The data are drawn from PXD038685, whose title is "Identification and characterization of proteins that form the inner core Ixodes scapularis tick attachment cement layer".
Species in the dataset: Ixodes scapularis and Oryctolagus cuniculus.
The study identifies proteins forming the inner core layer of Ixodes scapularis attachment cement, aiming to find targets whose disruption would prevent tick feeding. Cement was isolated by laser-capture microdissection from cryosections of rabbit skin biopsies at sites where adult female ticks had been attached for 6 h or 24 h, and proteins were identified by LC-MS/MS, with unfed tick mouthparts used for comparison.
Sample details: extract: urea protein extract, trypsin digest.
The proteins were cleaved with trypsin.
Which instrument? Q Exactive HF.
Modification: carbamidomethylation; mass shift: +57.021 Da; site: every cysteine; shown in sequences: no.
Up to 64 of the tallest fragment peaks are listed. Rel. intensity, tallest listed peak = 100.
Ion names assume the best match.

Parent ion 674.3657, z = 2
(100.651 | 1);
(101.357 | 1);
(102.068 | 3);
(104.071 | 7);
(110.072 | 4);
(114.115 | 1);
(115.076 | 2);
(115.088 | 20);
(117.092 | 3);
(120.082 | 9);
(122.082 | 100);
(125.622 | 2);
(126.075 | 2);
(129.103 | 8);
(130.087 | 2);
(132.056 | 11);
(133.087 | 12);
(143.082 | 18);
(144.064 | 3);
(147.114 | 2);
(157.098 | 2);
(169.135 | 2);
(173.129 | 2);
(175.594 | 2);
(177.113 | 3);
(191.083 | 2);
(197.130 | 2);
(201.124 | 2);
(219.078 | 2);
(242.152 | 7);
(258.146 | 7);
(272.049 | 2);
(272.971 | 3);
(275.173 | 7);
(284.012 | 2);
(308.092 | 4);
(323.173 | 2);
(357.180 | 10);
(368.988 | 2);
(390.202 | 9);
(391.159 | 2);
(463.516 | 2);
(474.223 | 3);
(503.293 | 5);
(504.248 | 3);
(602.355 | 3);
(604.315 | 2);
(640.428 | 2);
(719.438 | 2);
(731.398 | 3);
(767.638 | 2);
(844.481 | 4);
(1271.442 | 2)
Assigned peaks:
m/z 147.11: y1 +K
m/z 275.17: y2 +Q
m/z 390.20: y3 +D
m/z 602.36: y5 +VI
m/z 731.40: y6 +E
m/z 844.48: y7 +L
m/z 143.08: b1 +(carb)-V
m/z 242.15: b2 +V
m/z 357.18: b3 +D
m/z 504.25: b4 +F
m/z 129.10: y1-H2O
m/z 130.09: y1-NH3
m/z 258.15: y2-NH3
m/z 115.09: a1
m/z 120.08: immonium F
Matches: {"(carb)-VVDFLEVIDQK": "90%"}
Chemical formula: C61H98N14O20
Theoretical neutral mass: 1346.7082 Da
Precursor error: +6.4 ppm
Intensity explained: 35%
Backbone bonds with an ion: 9 of 10
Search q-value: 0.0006
Protein match: Secreted salivary gland peptide, putative (IscW_ISCW024586, B7Q2B6)
Organism: Ixodes scapularis
Residues the ladder does not order: V7-I8